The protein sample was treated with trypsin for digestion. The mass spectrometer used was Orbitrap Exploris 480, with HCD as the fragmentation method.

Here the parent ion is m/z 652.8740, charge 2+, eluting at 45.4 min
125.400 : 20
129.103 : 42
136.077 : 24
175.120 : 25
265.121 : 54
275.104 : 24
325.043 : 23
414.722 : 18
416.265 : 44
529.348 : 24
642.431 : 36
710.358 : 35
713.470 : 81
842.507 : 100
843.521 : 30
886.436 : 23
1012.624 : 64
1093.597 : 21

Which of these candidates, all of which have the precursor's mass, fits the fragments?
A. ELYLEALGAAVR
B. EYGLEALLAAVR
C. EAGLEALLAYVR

Option B.

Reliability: 90%
Peak assignments: 175.120 y1; 416.265 y4; 529.348 y5; 642.431 y6; 713.470 y7; 842.507 y8; 1012.624 y10; 275.104 b2-H2O; 265.121 a2; 136.077 Imm-Y